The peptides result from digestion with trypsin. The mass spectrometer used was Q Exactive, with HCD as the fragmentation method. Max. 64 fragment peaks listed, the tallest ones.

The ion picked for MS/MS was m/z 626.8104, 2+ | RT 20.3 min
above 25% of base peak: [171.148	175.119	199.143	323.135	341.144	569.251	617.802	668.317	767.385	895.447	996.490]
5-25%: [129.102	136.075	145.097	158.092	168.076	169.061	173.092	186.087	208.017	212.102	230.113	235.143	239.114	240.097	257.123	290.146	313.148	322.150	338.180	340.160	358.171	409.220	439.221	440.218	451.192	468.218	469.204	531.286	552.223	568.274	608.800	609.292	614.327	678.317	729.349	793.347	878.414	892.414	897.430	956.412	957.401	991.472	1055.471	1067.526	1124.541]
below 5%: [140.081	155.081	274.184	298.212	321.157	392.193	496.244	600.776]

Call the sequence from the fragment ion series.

Precursor at m/z 626.8104 and 2+, hence neutral mass 1251.606 Da.

y ladder as read from the C-terminus, with water plus a proton (19.018) as the base:
y1 175.119: +156.101 = R
y2 338.180: +163.061 = Y
y3 409.220: +71.040 = A
y4 569.251: +160.031 = C(+57.02)
y5 668.317: +99.066 = V
y6 767.385: +99.068 = V
y7 895.447: +128.062 = Q
y8 996.490: +101.043 = T
y9 1067.526: +71.036 = A
y10 1124.541: +57.015 = G
Going from the last y ion to the whole peptide (MH+): 128.07 = Q

b ladder as read from the N-terminus, with a proton (1.007) as the base:
b2 186.087: +185.080 = a gap (could be A + N, or G + Q, in either order)
b3 257.123: +71.036 = A
b4 358.171: +101.048 = T

Calculated mass 1251.603 Da; matched peptide QGATQVVC(cam)AYR.

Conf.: confident, 99%
Explained peaks:
668.317  y5
767.385  y6
617.802  p-H2O 2+
569.251  y4
996.490  y8
895.447  y7
171.148  internal-VV-CO
175.119  y1
199.143  internal-VV
341.144  b4-NH3
186.087  b2
257.123  b3
240.097  b3-NH3
230.113  internal-TQ
136.075  immonium Y
168.076  b2-H2O
878.414  y7-NH3
340.160  b4-H2O
212.102  internal-TQ-H2O
409.220  y3
1124.541  y10
1067.526  y9
568.274  b6-NH3
239.114  b3-H2O
469.204  b5-NH3
338.180  y2
145.097  internal-AT-CO
158.092  a2
468.218  b5-H2O
552.223  y4-NH3
358.171  b4
173.092  internal-AT
169.061  b2-NH3
897.430  b9-H2O
321.157  y2-NH3
392.193  y3-NH3
155.081  internal-AT-H2O